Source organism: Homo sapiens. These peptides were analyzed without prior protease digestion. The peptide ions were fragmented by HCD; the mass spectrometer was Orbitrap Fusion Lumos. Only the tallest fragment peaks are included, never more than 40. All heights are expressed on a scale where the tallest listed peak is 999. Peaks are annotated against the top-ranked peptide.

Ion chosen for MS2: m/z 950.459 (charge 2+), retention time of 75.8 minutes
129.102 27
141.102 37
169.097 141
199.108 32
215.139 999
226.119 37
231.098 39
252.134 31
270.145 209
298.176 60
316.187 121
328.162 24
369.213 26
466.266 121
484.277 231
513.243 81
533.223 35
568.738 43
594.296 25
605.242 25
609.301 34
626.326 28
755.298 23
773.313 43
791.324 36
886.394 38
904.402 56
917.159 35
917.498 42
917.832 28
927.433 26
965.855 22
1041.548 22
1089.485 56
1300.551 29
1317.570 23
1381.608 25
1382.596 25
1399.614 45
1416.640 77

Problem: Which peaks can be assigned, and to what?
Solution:
  215.14 y2
  316.19 y3
  484.28 y5
  231.10 b2
  605.24 b6
  791.32 b7
  904.40 b8
  1089.49 b10
  1317.57 b12
  1416.64 b13
  298.18 y3-H2O
  369.21 y4-H2O
  466.27 y5-H2O
  773.31 b7-H2O
  886.39 b8-H2O
  1300.55 b12-NH3
  1399.61 b13-NH3
  141.10 internal PA-CO
  169.10 internal PA
  199.11 internal TP
  252.13 internal PAT-H2O
  270.15 internal PAT
  328.16 internal NNV

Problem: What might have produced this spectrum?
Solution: TEATSDWLNANNVPATPV (confidence 99%)

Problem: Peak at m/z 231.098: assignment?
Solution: The peak at m/z 231.098 comes from b2, that is, the first 2 residues (TE), charge 1+.

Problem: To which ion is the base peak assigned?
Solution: At m/z 215.139: y2, corresponding to the last 2 residues (PV), charge 1+.

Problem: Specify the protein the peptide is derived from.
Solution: Carbamoyl-phosphate synthase [ammonia], mitochondrial (CPS1, P31327), residues 1391 to 1408.